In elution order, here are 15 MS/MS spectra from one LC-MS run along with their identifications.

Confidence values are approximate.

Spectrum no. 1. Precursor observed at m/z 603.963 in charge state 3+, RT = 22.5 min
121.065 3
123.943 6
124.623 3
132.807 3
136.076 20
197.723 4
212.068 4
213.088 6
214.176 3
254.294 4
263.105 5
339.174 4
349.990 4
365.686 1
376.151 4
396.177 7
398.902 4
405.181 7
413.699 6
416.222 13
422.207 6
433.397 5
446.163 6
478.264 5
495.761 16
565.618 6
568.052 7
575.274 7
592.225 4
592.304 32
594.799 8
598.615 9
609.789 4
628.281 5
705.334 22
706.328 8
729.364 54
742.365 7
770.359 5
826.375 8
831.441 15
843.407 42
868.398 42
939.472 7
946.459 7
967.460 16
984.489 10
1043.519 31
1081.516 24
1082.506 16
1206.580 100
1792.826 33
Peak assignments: 729.364 -> y6, 868.398 -> b7, 843.407 -> y7, 592.304 -> y5, 1081.516 -> b9, 705.334 -> b6, 136.076 -> immonium Y, 967.460 -> b8, 826.375 -> y7-17, 575.274 -> y5-17, 939.472 -> a8, 565.618 -> y14^3, 422.207 -> y7^2, 413.699 -> y7-17^2, 478.264 -> y4, 609.789 -> b10^2, 212.068 -> b2-18
Best hit: DNGRVYYVNHNTRTT [90%]
Mods: none
Formula: C76H116N26O26
Theoretical neutral mass: 1808.8554 Da
Source protein: NEDD4-like E3 ubiquitin-protein ligase WWP2 (WWP2, O00308)
Protein positions: 416-430

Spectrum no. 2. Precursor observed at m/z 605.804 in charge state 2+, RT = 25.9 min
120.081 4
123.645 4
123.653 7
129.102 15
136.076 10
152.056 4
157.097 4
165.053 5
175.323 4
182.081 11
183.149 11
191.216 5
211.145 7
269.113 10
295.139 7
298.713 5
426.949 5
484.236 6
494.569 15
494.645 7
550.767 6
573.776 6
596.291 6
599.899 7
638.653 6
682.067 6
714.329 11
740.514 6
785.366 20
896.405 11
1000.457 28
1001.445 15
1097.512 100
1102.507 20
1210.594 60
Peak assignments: 1097.512 -> y10, 1210.594 -> parent, 1000.457 -> y9, 785.366 -> y7, 182.081 -> y1, 714.329 -> y6, 183.149 -> a2, 896.405 -> y8-17, 136.076 -> immonium Y, 269.113 -> y2, 211.145 -> b2, 484.236 -> y4
Best hit: LPSQATEKSSY [99%]
Mods: none
Formula: C52H83N13O20
Theoretical neutral mass: 1209.5877 Da
Source protein: Zinc finger protein 212 (ZNF212, Q9UDV6)
Protein positions: 23-33

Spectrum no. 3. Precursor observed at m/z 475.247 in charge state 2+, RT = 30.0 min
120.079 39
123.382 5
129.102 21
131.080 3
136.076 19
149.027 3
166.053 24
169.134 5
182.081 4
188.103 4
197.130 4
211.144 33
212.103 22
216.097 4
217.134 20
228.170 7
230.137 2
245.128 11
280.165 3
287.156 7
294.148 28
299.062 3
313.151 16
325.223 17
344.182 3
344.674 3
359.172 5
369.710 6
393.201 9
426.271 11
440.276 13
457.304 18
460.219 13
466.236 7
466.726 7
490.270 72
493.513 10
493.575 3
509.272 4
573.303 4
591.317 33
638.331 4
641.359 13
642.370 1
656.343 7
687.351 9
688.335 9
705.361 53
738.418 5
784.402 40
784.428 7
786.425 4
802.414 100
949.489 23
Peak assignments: 802.414 -> y7, 490.270 -> y4, 705.361 -> y6, 784.402 -> y7-18, 120.079 -> immonium F, 591.317 -> y5, 294.148 -> y2, 166.053 -> y1, 212.103 -> PN internal, 217.134 -> a2, 325.223 -> PVK internal, 313.151 -> PNT internal, 460.219 -> b4, 641.359 -> y6-64, 426.271 -> y4-64, 245.128 -> b2, 688.335 -> y6-17, 393.201 -> y7-17^2, 687.351 -> y6-18, 287.156 -> y5-18^2, 466.236 -> parent-18^2, 228.170 -> VK internal, 656.343 -> b6, 784.428 -> b7, 466.726 -> parent-17^2, 359.172 -> b3, 169.134 -> PV-28 internal, 738.418 -> y7-64, 573.303 -> y5-18, 638.331 -> b6-18, 188.103 -> NT-28 internal, 216.097 -> NT internal, 197.130 -> PV internal, 509.272 -> PNTPV internal, 344.674 -> y6-17^2, 344.182 -> y6-18^2
Best hit: FPNTPVKM(ox) [99%]
Mods: oxidation on M8
Formula: C43H68N10O12S
Theoretical neutral mass: 948.4739 Da
Source protein: Lysine-specific demethylase 9 (RSBN1, Q5VWQ0)
Protein positions: 433-440

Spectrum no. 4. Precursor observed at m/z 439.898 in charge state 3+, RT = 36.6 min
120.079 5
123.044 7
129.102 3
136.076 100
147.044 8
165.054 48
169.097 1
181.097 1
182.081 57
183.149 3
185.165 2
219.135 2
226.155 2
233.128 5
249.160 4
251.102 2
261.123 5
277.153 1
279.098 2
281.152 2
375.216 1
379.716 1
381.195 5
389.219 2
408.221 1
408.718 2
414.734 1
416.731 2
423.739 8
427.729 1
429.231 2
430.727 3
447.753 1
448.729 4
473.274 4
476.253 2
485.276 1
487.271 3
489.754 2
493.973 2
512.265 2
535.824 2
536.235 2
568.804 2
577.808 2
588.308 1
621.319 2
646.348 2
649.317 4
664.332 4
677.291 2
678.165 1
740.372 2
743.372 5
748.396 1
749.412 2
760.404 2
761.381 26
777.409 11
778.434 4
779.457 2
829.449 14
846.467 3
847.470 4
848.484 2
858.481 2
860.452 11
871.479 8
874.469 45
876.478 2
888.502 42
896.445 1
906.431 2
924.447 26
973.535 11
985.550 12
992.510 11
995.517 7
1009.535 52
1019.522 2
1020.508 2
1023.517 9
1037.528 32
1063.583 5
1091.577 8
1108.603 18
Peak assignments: 136.076 -> immonium Y, 182.081 -> y1, 1009.535 -> a8, 1037.528 -> b8, 761.381 -> b6, 924.447 -> b7, 233.128 -> a2, 261.123 -> b2, 743.372 -> b6-18, 381.195 -> b6^2, 906.431 -> b7-18, 389.219 -> b3, 1019.522 -> b8-18, 536.235 -> KEDY internal, 577.808 -> y9^2, 1020.508 -> b8-17, 281.152 -> y2, 568.804 -> b9^2, 896.445 -> a7
Best hit: YPKKEDYIVY [99%]
Mods: none
Formula: C64H92N12O18
Theoretical neutral mass: 1316.6653 Da
Source protein: Urokinase-type plasminogen activator (PLAU, P00749)
Protein positions: 229-238

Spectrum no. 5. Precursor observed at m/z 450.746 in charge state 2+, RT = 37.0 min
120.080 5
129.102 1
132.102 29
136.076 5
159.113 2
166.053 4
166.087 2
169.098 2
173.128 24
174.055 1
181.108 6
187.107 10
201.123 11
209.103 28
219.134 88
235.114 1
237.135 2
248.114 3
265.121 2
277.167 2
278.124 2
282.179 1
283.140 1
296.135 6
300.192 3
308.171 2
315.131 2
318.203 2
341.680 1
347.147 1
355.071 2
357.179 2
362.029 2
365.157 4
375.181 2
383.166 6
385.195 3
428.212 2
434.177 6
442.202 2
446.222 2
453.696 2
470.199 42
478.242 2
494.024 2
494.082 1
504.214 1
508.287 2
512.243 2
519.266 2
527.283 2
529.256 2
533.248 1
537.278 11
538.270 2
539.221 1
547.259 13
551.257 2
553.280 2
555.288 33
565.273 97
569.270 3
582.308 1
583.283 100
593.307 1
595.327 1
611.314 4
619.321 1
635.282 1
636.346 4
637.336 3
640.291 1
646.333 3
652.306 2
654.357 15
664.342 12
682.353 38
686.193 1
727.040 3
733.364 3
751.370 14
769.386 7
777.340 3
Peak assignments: 583.283 -> b6, 565.273 -> b6-18, 219.134 -> y2, 470.199 -> b5, 682.353 -> b7, 555.288 -> a6, 132.102 -> y1, 209.103 -> b2, 654.357 -> a7, 751.370 -> b8-18, 664.342 -> b7-18, 201.123 -> y2-18, 187.107 -> VS internal, 769.386 -> b8, 383.166 -> b4, 181.108 -> a2, 296.135 -> b3, 365.157 -> b4-18, 300.192 -> y3-18, 385.195 -> b8^2, 442.202 -> a5, 159.113 -> VS-28 internal, 278.124 -> b3-18, 318.203 -> y3, 169.098 -> VS-18 internal, 283.140 -> b6-18^2, 341.680 -> b7^2
Best hit: HASSSIVSL [99%]
Mods: none
Formula: C38H65N11O14
Theoretical neutral mass: 899.4712 Da
Source protein: OTU domain-containing protein 7B (OTUD7B, Q6GQQ9)
Protein positions: 101-109

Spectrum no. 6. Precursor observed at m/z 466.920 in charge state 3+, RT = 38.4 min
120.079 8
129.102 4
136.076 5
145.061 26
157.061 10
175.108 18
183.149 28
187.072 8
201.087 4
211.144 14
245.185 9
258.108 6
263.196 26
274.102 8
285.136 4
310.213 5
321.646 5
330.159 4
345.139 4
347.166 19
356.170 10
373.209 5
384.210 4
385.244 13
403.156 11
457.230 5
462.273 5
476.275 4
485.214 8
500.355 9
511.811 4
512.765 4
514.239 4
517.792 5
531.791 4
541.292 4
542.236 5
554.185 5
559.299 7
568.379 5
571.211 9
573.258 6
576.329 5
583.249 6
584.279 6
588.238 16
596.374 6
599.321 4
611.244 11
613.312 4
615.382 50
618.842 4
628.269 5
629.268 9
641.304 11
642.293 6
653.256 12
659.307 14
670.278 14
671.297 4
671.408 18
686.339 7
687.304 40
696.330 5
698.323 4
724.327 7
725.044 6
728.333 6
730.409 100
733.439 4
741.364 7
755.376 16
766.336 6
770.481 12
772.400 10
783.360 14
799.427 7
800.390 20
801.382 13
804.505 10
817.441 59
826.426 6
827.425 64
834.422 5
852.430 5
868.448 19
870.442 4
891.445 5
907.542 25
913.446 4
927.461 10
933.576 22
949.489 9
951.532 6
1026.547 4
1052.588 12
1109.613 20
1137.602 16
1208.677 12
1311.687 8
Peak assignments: 145.061 -> b2, 907.542 -> y9, 175.108 -> y2, 671.408 -> y7, 385.244 -> y4, 770.481 -> y8, 629.268 -> b6, 1311.687 -> y13, 120.079 -> immonium F, 274.102 -> b3, 596.374 -> y6-18, 728.333 -> b7, 457.230 -> b9^2, 618.842 -> y12-18^2, 345.139 -> b4, 913.446 -> b9
Best hit: SGEAFHVGKTPIVG [90%]
Mods: none
Formula: C63H99N17O19
Theoretical neutral mass: 1397.7303 Da
Source protein: Alpha-2-HS-glycoprotein (AHSG, P12763)
Protein positions: 325-338

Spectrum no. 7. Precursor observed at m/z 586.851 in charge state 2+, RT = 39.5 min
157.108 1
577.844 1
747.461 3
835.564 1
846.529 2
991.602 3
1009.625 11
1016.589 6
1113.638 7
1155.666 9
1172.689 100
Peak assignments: 1172.689 -> parent, 1016.589 -> y8, 991.602 -> b8, 747.461 -> b6-17, 846.529 -> b7-17, 577.844 -> parent-18^2
Best hit: RPIRLQVQY [90%]
Mods: none
Formula: C53H89N17O13
Theoretical neutral mass: 1171.6826 Da
Source protein: Regulator of nonsense transcripts 1 (UPF1, Q92900)
Protein positions: 705-713

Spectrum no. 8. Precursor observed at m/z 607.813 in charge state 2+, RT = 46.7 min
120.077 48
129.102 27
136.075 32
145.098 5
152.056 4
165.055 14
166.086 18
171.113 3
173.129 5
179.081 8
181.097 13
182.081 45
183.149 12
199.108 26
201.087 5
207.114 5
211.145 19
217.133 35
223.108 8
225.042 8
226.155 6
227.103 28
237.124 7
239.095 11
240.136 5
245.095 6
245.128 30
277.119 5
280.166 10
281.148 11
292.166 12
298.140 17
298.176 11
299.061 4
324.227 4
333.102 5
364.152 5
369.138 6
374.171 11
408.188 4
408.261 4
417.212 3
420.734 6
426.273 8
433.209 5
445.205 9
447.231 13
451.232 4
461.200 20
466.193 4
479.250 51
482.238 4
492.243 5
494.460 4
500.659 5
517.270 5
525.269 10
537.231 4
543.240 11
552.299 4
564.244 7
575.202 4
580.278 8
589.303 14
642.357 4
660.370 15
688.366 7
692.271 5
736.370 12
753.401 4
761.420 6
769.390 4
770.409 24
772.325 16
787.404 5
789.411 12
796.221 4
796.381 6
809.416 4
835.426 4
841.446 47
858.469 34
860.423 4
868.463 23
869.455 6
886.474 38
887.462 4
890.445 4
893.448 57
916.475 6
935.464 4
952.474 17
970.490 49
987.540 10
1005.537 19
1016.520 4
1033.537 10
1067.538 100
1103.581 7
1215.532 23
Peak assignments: 1067.538 -> y9, 479.250 -> y4, 970.490 -> y8, 841.446 -> y7, 182.081 -> y1, 217.133 -> a2, 136.075 -> immonium Y, 245.128 -> b2, 770.409 -> y6, 461.200 -> PEAY internal, 1005.537 -> a9, 298.140 -> PEA internal, 952.474 -> y8-18, 736.370 -> b6, 374.171 -> b3, 298.176 -> PTV internal, 281.148 -> y2, 1033.537 -> b9, 280.166 -> PTV-18 internal, 525.269 -> y9-18^2, 445.205 -> b4, 426.273 -> KPTV internal, 364.152 -> EAY internal, 492.243 -> EAYK internal, 517.270 -> b9^2, 1016.520 -> b9-17, 417.212 -> b7^2
Best hit: FPEAYKPTVY [99%]
Mods: none
Formula: C60H83N11O16
Theoretical neutral mass: 1213.6019 Da
Source protein: Rho-related GTP-binding protein RhoH (RHOH, Q15669)
Protein positions: 29-38

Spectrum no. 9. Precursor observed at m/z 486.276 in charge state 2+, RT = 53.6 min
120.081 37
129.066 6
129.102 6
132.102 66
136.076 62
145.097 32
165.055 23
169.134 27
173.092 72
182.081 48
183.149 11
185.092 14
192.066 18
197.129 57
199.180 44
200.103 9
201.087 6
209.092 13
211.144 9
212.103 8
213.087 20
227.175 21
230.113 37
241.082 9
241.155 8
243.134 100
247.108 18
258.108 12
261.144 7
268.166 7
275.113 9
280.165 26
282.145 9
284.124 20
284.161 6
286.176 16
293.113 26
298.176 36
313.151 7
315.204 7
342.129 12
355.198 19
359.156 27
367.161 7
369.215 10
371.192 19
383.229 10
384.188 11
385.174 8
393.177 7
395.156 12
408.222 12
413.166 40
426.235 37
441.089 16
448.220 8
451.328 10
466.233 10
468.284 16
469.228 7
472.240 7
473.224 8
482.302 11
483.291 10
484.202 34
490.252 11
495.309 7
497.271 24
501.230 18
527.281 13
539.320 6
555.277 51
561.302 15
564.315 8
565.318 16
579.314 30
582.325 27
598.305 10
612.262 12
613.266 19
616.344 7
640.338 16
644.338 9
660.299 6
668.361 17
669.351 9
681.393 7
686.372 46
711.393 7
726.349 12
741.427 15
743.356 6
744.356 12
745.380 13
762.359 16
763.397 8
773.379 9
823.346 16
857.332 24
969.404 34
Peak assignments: 243.134 -> y2-18, 173.092 -> b2, 132.102 -> y1, 555.277 -> PVTQE internal, 686.372 -> y6, 426.235 -> PVTQ internal, 298.176 -> PVT internal, 145.097 -> a2, 359.156 -> TQE internal, 280.165 -> PVT-18 internal, 371.192 -> y3-18, 668.361 -> y6-18, 286.176 -> b3, 482.302 -> b5, 490.252 -> y4, 383.229 -> b4, 669.351 -> y6-17, 473.224 -> y4-17, 268.166 -> b3-18, 261.144 -> y2, 472.240 -> y4-18
Best hit: TAIPVTQEL [99%]
Mods: none
Formula: C43H74N10O15
Theoretical neutral mass: 970.5335 Da
Source protein: Inositol 1,4,5-trisphosphate-gated calcium channel ITPR2 (ITPR2, Q14571)
Protein positions: 643-651

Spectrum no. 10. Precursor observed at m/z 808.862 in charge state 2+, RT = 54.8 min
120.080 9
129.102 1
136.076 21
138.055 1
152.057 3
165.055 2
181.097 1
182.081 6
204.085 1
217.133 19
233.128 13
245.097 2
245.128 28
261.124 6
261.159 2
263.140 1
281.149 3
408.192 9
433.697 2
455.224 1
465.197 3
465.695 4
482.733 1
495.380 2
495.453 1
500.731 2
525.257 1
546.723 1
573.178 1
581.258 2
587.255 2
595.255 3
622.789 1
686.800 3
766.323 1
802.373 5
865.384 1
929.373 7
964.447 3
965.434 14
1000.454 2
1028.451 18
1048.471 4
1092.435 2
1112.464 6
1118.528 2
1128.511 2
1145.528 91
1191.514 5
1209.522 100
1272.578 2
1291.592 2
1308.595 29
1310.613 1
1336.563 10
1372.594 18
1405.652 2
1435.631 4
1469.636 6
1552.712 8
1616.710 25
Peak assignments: 1209.522 -> y9, 1145.528 -> y9-64, 1308.595 -> y10-64, 245.128 -> b2, 1616.710 -> parent, 136.076 -> immonium Y, 217.133 -> a2, 1372.594 -> y10, 965.434 -> y7, 233.128 -> PY-28 internal, 1336.563 -> b10, 408.192 -> b3, 120.080 -> immonium F, 261.124 -> PY internal, 1112.464 -> y8, 1469.636 -> y11, 182.081 -> y1, 1191.514 -> y9-18, 802.373 -> y6, 1048.471 -> y8-64, 1435.631 -> b11, 686.800 -> y10^2, 281.149 -> y2, 587.255 -> b9^2, 245.097 -> PM(ox) internal, 263.140 -> y2-18
Best hit: FPYPM(ox)YSRDYVY [99%]
Mods: oxidation on M5
Formula: C78H101N15O21S
Theoretical neutral mass: 1615.7017 Da
Source protein: StAR-related lipid transfer protein 7, mitochondrial (STARD7, Q9NQZ5)
Protein positions: 219-230

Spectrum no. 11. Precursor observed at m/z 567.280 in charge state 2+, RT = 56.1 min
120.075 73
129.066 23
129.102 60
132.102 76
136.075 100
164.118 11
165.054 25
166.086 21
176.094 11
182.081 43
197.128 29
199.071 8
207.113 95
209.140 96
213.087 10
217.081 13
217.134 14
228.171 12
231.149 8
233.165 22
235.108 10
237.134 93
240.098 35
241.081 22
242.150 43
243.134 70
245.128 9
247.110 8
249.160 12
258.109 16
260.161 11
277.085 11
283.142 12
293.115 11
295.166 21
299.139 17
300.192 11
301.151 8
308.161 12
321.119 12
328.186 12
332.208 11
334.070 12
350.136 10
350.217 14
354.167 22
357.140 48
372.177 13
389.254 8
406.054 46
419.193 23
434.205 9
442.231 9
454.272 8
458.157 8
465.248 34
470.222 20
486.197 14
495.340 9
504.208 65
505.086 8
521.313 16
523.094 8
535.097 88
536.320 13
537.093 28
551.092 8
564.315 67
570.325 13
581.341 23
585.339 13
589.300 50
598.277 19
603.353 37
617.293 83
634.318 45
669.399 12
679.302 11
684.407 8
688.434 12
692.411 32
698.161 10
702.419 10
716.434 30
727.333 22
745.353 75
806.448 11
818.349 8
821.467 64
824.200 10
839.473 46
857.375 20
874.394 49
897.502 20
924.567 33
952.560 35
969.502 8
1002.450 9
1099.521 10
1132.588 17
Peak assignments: 617.293 -> b6, 132.102 -> y1, 745.353 -> b7, 243.134 -> y2-17, 504.208 -> b5, 589.300 -> a6, 874.394 -> b8, 242.150 -> y2-18, 857.375 -> b8-17, 217.134 -> a2, 486.197 -> b5-18, 372.177 -> y3-17, 260.161 -> y2, 1002.450 -> b9, 245.128 -> b2
Best hit: FPSGDIQEQL [99%]
Mods: none
Formula: C50H76N12O18
Theoretical neutral mass: 1132.5401 Da
Source protein: Fatty acid synthase (FASN, P49327)
Protein positions: 263-272
Looks chimeric with: HVIDVKFLY/2 at m/z 567.32, with 182.081 -> y1, 237.134 -> b2, 295.166 -> y2, 350.217 -> b3, 442.231 -> y3, 465.248 -> b4, 564.315 -> b5, 570.325 -> y4, 669.399 -> y5, 692.411 -> b6, 839.473 -> b7, 897.502 -> y7, 952.560 -> b8

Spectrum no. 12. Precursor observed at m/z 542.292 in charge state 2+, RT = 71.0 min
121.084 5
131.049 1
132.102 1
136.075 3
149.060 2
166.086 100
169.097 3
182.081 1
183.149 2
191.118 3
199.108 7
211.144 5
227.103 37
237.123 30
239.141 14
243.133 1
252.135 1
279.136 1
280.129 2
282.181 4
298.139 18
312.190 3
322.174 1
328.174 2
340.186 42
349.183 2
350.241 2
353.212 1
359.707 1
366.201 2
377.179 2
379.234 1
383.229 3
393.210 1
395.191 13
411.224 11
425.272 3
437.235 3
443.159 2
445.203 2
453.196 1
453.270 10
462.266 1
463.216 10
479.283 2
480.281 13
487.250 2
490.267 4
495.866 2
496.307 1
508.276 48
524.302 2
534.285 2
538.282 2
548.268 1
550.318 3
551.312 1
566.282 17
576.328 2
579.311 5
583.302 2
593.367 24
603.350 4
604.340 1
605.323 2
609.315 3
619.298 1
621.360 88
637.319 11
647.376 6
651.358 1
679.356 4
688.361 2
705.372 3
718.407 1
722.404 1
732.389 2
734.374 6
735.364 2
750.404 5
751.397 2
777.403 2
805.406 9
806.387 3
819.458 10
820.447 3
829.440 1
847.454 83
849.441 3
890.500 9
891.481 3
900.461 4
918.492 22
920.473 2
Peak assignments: 166.086 -> y1, 621.360 -> b6, 847.454 -> b8, 508.276 -> b5, 340.186 -> PEL internal, 227.103 -> PE internal, 237.123 -> y2, 593.367 -> a6, 918.492 -> b9, 298.139 -> APE internal, 566.282 -> PELPE internal, 395.191 -> PAPE internal, 480.281 -> a5, 411.224 -> APEL internal, 637.319 -> PELPEA internal, 819.458 -> a8, 463.216 -> y4, 890.500 -> a9, 199.108 -> PE-28 internal, 211.144 -> b2, 282.181 -> b3, 490.267 -> b5-18, 603.350 -> b6-18, 169.097 -> PA internal, 445.203 -> y4-18, 183.149 -> a2, 280.129 -> APE-18 internal, 718.407 -> b7, 379.234 -> b4, 322.174 -> PEL-18 internal, 243.133 -> EL internal, 829.440 -> b8-18
Best hit: LPAPELPEAF [98%]
Mods: none
Formula: C52H78N10O15
Theoretical neutral mass: 1082.5648 Da
Source protein: Protein ELYS (AHCTF1, Q8WYP5)
Protein positions: 1093-1102

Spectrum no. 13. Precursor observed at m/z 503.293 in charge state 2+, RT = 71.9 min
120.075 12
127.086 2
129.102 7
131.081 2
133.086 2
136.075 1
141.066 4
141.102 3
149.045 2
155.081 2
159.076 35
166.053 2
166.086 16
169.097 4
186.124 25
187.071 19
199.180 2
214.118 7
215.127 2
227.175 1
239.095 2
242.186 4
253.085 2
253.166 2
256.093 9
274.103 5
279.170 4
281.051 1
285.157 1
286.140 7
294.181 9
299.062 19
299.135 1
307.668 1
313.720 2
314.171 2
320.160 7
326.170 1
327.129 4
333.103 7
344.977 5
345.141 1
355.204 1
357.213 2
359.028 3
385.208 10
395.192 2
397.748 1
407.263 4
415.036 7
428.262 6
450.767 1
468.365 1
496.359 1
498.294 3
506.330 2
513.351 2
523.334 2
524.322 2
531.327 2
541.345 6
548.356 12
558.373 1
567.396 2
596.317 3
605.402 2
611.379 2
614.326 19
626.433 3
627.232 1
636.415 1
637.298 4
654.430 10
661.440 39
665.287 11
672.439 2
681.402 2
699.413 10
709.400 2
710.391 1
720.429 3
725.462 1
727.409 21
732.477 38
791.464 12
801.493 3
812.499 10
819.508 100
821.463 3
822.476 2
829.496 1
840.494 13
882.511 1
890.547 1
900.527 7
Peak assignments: 819.508 -> y7, 661.440 -> y5, 732.477 -> y6, 159.076 -> a2, 727.409 -> b7, 187.071 -> b2, 614.326 -> b6, 166.086 -> y1, 840.494 -> b8, 548.356 -> y4, 812.499 -> a8, 699.413 -> a7, 256.093 -> b3-18, 428.262 -> SALR internal, 274.103 -> b3, 327.129 -> b4-18, 279.170 -> y2, 801.493 -> y7-18, 596.317 -> b6-18, 709.400 -> b7-18, 531.327 -> y4-17, 199.180 -> IL-28 internal, 822.476 -> b8-18, 496.359 -> LRIL internal, 307.668 -> b6^2, 345.141 -> b4, 890.547 -> y8, 355.204 -> b7-18^2, 227.175 -> IL internal
Best hit: DASALRILF [99%]
Mods: none
Formula: C46H76N12O13
Theoretical neutral mass: 1004.5655 Da
Source protein: Exportin-2 (CSE1L, P55060)
Protein positions: 201-209
Looks chimeric with: NVADVVIKF/2 at m/z 502.79, with 214.118 -> b2, 285.157 -> b3, 294.181 -> y2, 407.263 -> y3, 506.330 -> y4, 605.402 -> y5, 720.429 -> y6, 791.464 -> y7

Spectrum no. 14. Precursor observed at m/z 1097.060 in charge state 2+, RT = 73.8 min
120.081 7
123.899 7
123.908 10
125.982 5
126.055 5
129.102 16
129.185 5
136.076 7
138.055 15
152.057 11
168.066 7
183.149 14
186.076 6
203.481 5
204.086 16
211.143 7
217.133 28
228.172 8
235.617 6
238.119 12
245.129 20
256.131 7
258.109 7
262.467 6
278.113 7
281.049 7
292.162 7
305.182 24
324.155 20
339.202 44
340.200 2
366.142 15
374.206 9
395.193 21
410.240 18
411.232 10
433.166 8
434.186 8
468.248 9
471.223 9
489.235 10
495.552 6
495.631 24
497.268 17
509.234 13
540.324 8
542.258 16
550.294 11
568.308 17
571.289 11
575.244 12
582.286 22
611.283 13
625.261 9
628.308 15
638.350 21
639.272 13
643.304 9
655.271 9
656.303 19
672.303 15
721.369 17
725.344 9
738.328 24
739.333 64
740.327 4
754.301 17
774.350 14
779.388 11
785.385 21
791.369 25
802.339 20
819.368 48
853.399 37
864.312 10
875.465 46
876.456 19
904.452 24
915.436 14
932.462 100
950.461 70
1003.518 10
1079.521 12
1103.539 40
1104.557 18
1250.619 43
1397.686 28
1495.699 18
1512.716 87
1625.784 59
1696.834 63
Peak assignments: 1512.716 -> y14, 1696.834 -> y16, 1625.784 -> y15, 875.465 -> y8, 339.202 -> PLQ internal, 1250.619 -> y12, 1103.539 -> y11, 1397.686 -> y13, 904.452 -> y17-17^2, 305.182 -> y3, 582.286 -> y5, 638.350 -> PLQALD internal, 1495.699 -> b15-17, 410.240 -> PLQA internal, 568.308 -> b6, 497.268 -> b5, 238.119 -> b3-18, 550.294 -> b6-18, 779.388 -> b8-17, 571.289 -> PPVNY internal, 468.248 -> y4, 120.081 -> immonium F, 256.131 -> b3, 136.076 -> immonium Y
Best hit: ASPLQALDFFGNGPPVNYKTG [99%]
Mods: none
Formula: C101H149N25O30
Theoretical neutral mass: 2192.0902 Da
Source protein: Gamma-interferon-inducible lysosomal thiol reductase (IFI30, P13284)
Protein positions: 26-46

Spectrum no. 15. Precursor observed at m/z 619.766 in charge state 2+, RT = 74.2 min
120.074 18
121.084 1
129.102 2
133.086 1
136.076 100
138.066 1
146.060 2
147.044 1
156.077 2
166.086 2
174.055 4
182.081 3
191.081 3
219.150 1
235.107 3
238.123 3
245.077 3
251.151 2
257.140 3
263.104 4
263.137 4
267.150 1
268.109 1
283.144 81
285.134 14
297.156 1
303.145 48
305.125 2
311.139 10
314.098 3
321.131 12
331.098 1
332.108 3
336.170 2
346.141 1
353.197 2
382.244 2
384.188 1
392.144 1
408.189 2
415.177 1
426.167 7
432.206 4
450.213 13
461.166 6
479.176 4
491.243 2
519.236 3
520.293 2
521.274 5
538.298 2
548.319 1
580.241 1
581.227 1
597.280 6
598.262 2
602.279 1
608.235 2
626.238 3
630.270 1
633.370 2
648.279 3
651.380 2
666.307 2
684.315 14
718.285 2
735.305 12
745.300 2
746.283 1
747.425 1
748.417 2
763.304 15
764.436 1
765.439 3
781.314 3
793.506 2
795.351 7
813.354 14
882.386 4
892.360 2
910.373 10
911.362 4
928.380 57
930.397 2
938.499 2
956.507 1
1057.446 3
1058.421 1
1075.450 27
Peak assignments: 136.076 -> immonium Y, 283.144 -> a2, 928.380 -> y7, 303.145 -> y2, 1075.450 -> y8, 285.134 -> y2-18, 813.354 -> y6, 684.315 -> y5, 450.213 -> y3, 311.139 -> b2, 910.373 -> y7-18, 426.167 -> b3, 795.351 -> y6-18, 597.280 -> y4, 479.176 -> FDES internal, 263.104 -> FD internal, 432.206 -> y3-18, 332.108 -> DES internal, 245.077 -> DE internal, 235.107 -> SF internal, 1057.446 -> y8-18, 314.098 -> DES-18 internal, 519.236 -> SFFH internal, 166.086 -> y1, 666.307 -> y5-18, 392.144 -> FDE internal
Best hit: YFDESFFHF [99%]
Mods: none
Formula: C63H71N11O16
Theoretical neutral mass: 1237.5080 Da
Source protein: DnaJ homolog subfamily C member 16 (DNAJC16, Q9Y2G8)
Protein positions: 120-128

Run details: Taxon: Homo sapiens. Recorded for this sample: strain: C1R.B*35:01; material: B-lymphoblastoid cells; genotype: transfected with HLA-B*35:01; treatment: uninfected; extract: HLA class I peptides immunopurified with W6/32 antibody; fraction: pool 7. The experiment did not involve protease digestion of the sample. Spectra from Q Exactive.